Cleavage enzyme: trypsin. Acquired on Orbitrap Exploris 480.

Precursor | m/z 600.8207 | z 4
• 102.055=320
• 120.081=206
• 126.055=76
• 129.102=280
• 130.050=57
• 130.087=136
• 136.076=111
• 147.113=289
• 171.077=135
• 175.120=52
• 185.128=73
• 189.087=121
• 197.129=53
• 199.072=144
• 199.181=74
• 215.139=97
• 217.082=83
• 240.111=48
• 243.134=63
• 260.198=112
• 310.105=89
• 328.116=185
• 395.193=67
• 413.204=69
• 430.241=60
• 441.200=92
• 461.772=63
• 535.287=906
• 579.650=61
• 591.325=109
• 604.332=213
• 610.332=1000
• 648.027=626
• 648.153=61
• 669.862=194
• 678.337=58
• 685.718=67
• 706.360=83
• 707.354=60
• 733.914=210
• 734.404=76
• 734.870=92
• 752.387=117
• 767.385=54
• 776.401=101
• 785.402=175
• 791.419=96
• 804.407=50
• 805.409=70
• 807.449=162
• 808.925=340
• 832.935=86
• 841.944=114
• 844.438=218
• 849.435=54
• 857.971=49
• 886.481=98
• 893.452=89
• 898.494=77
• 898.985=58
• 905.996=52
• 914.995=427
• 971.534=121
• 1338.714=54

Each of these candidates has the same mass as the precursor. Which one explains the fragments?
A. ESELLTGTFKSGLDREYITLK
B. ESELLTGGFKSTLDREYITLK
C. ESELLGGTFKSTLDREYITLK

Answer: C

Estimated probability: 0.99
Fragment annotation:
| m/z | ion |
|---|---|
| 102.055 | a1 |
| 120.081 | imm F |
| 129.102 | y1-H2O |
| 130.087 | y1-NH3 |
| 136.076 | imm Y |
| 147.113 | y1 |
| 189.087 | a2 |
| 197.129 | int. TL-H2O |
| 199.072 | b2-H2O |
| 215.139 | int. TL |
| 217.082 | b2 |
| 243.134 | int. EL |
| 260.198 | y2 |
| 328.116 | b3-H2O |
| 441.200 | b4-H2O |
| 461.772 | y7++ |
| 591.325 | y15+++ |
| 610.332 | y16+++ |
| 648.027 | y17+++ |
| 669.862 | y11++ |
| 685.718 | y18+++ |
| 733.914 | y12++ |
| 807.449 | y13++ |
| 808.925 | b15-H2O++ |
| 857.971 | y14++ |
| 886.481 | y15++ |
| 905.996 | y16-H2O++ |
| 914.995 | y16++ |
| 971.534 | y17++ |